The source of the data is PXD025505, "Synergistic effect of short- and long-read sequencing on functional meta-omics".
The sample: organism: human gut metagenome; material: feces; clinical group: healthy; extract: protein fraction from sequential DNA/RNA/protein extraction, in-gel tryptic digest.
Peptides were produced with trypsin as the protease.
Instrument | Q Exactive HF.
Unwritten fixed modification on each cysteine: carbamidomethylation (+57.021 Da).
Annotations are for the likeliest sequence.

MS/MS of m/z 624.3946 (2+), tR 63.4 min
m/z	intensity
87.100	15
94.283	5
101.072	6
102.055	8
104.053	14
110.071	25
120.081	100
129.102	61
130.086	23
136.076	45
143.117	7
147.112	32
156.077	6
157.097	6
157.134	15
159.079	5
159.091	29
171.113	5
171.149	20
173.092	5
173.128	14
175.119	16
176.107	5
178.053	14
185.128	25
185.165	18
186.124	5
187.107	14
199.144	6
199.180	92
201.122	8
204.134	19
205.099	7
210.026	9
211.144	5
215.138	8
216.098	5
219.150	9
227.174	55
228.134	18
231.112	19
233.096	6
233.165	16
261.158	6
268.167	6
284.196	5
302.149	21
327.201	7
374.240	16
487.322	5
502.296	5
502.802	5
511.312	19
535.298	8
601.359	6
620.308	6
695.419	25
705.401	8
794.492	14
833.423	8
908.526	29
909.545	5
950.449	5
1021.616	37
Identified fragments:
| m/z | ion |
|---|---|
| 110.071 | Imm-H |
| 129.102 | y1-18 |
| 130.086 | y1-17 |
| 147.112 | y1 |
| 186.124 | y2-18 |
| 187.107 | y2-17 |
| 199.180 | a2 |
| 204.134 | y2 |
| 227.174 | b2 |
| 228.134 | internal GLG |
| 284.196 | internal LGL |
| 327.201 | internal INV |
| 374.240 | y4 |
| 487.322 | y5 |
| 502.802 | y10-17^2 |
| 511.312 | y10^2 |
| 695.419 | y7 |
| 794.492 | y8 |
| 908.526 | y9 |
| 1021.616 | y10 |
Matches:
1. LIINVAHLGLGK	99%
PTMs: none
Elemental formula: C58H102N16O14
Calculated monoisotopic mass: 1246.7761 Da
Precursor mass error: -1.2 ppm
Backbone bonds with an ion: 8 of 11
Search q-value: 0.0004
Observed mass: 1246.775 Da